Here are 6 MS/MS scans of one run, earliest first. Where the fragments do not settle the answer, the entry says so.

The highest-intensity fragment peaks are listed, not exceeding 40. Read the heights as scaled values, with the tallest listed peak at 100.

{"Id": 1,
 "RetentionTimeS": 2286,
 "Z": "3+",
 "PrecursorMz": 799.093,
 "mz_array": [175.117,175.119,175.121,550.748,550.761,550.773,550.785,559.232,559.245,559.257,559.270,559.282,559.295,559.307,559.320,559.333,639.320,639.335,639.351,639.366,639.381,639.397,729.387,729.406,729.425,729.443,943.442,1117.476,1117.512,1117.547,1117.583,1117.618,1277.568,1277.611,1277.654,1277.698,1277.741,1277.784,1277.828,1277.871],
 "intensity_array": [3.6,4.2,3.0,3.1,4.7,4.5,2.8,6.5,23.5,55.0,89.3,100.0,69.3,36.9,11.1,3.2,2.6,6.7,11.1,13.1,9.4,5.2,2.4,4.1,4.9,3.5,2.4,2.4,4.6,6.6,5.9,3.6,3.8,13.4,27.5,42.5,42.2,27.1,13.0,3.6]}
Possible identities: no confident match

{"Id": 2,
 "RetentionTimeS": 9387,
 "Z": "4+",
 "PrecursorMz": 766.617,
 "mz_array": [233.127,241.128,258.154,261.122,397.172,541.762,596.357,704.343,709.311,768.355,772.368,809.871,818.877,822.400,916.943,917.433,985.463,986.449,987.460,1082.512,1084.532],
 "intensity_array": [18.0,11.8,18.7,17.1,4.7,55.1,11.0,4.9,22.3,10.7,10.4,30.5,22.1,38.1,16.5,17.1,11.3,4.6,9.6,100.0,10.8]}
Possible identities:
#1 TRPWYKDGMNASGATLTEPYIDMTTNK at M+2 0.70
#2 TRPWYKDGM[+15.9949]NAAGATLTEPYIDMTTNK at M+2 0.15
Peak identities (best match): 709.311 = y_6 | 822.400 = y_7 | 985.463 = y_8 | 1082.512 = y_9 | 541.762 = y_9^2 | 987.460 = y_26^3 | 258.154 = b_2 | 704.343 = b_5 | 768.355 = b_14^2 | 818.877 = b_15^2 | 241.128 = b_2-17 | 809.871 = b_15-18^2 | 916.943 = b_17-18^2 | 917.433 = b_17-17^2 | 233.127 = int. PY-28 | 261.122 = int. PY

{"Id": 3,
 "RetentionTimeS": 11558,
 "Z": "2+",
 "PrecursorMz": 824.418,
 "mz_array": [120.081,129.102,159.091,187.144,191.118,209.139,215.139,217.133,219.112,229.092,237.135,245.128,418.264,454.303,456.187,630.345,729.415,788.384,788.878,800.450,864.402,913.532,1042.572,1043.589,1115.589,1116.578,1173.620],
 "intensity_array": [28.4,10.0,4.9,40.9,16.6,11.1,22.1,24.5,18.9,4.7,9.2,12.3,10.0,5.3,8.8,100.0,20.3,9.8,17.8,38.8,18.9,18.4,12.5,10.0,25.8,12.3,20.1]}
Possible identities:
#1 GGNPFMEIAVPDASLK at M+2 0.99
Peak identities: 418.264 = y_4 | 630.345 = y_6 | 729.415 = y_7 | 800.450 = y_8 | 913.532 = y_9 | 1042.572 = y_10 | 1173.620 = y_11 | 229.092 = b_3 | 129.102 = y_1-18 | 456.187 = b_5-17 | 217.133 = int. PF-28 | 245.128 = int. PF | 120.081 = imm F

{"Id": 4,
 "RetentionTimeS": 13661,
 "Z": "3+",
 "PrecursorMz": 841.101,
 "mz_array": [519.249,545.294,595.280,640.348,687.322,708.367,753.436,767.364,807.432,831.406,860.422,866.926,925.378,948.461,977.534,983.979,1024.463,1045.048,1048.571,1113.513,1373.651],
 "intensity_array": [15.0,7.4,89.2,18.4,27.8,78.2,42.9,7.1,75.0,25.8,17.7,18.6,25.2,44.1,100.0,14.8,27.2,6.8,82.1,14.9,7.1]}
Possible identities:
#1 QRNQLLGSMTDEVAGLVLGNNYK at M+1 0.90
Peak identities: 595.280 = y_5 | 708.367 = y_6 | 807.432 = y_7 | 977.534 = y_9 | 1048.571 = y_10 | 640.348 = b_5 | 753.436 = b_6 | 1373.651 = b_12 | 687.322 = b_12^2

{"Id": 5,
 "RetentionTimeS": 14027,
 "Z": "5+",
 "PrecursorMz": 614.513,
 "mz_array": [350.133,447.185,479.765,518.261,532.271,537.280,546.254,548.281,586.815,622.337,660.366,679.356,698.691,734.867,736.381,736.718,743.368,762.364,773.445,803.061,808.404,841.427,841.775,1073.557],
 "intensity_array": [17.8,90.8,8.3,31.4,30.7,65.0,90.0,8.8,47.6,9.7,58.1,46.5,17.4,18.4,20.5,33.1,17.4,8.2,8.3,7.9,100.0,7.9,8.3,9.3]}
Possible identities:
#1 PSFDVVSELDKHEVQNAVDNAIKELDR at M+1 0.50
#2 PSFDVVSELDKHEVQNAVDNAIKDLER at M+1 0.45
Peak identities (best match): 532.271 = y_4 | 660.366 = y_5 | 773.445 = y_6 | 479.765 = y_8^2 | 1073.557 = y_9 | 537.280 = y_9^2 | 586.815 = y_10^2 | 622.337 = y_11^2 | 679.356 = y_12^2 | 698.691 = y_18^3 | 736.381 = y_19^3 | 808.404 = y_21^3 | 841.427 = y_22^3 | 447.185 = b_4 | 546.254 = b_5 | 734.867 = y_13-17^2 | 518.261 = a_5 | 350.133 = int. SFD | 736.718 = y_19^3+i

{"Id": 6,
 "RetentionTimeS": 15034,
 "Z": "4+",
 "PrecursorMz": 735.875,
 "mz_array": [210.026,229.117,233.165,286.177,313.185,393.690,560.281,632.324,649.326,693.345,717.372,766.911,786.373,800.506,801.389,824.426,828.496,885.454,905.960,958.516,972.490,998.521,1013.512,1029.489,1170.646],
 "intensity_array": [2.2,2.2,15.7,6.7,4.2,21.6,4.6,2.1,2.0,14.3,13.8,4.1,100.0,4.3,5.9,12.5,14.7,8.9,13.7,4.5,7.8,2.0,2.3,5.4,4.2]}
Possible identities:
#1 ALQAGC[+57.0215]TVIDLSGGLDDALALVPEANAER at M+1 0.90
Peak identities: 560.281 = y_5 | 786.373 = y_7 | 393.690 = y_7^2 | 885.454 = y_8 | 998.521 = y_9 | 1013.512 = y_20^2 | 313.185 = b_3 | 801.389 = b_8 | 1029.489 = b_10 | 229.117 = int. ID

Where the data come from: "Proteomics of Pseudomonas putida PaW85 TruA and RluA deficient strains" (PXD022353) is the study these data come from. Taxon: Pseudomonas putida KT2440. The sample: strain: PaW85 (KT2440 isogenic); material: whole cells; genotype: wild type; medium: M9 glucose + casamino acids; time: mid-log phase. The proteins were cleaved with trypsin. Tandem mass spectra were obtained on LTQ Orbitrap XL.